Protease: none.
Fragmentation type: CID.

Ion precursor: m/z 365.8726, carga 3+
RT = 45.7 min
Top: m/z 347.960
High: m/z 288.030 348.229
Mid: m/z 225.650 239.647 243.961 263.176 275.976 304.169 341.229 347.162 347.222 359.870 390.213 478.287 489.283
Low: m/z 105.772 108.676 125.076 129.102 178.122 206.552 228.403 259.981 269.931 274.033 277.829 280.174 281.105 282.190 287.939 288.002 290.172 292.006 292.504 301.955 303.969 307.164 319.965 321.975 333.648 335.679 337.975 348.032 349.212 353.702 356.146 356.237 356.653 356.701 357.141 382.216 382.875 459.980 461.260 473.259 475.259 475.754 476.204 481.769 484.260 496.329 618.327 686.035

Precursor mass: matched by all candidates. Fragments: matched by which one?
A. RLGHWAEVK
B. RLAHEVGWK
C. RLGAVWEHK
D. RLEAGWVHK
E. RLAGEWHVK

Select B (RLAHEVGWK).

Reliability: 99%
What each peak is: b5++ = 304.17; b4++ = 239.65; b3 = 341.23; b4 = 478.29; precursor-H2O+++ = 359.87; y4 = 489.28; y3 = 390.21; b6++ = 353.70; y5 = 618.33; b4-NH3 = 461.26; b8++ = 475.26; b7++ = 382.22; y1-H2O = 129.10